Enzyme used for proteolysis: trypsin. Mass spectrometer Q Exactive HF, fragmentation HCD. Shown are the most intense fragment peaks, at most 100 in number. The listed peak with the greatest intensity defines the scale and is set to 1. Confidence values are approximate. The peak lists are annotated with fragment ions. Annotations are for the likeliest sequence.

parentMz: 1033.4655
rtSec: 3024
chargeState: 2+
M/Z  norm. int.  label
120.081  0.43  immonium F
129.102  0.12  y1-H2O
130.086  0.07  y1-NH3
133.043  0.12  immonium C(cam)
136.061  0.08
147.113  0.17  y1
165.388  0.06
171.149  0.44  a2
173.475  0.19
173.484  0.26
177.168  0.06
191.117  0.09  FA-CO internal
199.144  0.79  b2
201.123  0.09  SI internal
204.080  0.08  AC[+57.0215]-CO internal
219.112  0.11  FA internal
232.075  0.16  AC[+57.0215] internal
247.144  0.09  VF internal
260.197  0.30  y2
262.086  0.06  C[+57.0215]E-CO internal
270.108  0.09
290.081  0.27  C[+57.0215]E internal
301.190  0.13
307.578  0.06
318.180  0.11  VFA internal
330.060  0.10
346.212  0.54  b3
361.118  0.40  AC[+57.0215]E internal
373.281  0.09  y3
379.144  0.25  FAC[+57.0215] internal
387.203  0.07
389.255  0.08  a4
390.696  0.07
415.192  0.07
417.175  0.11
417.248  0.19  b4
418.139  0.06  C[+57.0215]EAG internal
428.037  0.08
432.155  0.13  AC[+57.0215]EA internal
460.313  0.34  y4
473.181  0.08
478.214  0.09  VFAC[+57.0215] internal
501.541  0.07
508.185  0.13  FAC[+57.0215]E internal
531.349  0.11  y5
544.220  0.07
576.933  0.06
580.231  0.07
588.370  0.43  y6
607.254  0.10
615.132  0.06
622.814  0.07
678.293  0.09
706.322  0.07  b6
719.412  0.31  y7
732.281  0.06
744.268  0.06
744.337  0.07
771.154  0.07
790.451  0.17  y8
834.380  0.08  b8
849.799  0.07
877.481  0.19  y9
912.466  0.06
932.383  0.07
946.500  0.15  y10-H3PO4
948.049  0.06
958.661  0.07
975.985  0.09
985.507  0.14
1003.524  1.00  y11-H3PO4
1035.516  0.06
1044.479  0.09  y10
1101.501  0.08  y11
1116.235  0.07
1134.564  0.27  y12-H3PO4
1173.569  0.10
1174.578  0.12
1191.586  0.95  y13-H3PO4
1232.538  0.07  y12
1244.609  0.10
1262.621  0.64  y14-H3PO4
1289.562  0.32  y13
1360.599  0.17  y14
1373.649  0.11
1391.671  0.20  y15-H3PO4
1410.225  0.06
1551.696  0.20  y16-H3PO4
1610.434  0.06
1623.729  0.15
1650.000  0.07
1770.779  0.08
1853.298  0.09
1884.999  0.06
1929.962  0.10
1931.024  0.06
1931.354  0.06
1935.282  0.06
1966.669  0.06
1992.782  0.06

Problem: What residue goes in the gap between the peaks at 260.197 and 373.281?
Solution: The gap comes to 113.084. The residue that fits is leucine or isoleucine (L/I), residue mass 113.084.

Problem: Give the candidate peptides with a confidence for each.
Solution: VVFAC[+57.0215]EAGMGS[+79.9663]SAMGASILK
Estimated confidence: 95%

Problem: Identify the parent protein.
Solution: PTS system mannitol-specific EIICB component (K1I37_20545, T0CZM4), residues 401 to 420.

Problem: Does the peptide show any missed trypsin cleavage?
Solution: Count: 0.

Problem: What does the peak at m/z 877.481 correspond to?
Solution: Peak at m/z 877.481, assigned y9: the last 9 residues (SAMGASILK), charge 1+.

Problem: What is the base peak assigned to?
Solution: The identity of the m/z 1003.524 peak is y11-H3PO4: the last 11 residues (GSSAMGASILK), charge 1+ after loss of phosphoric acid.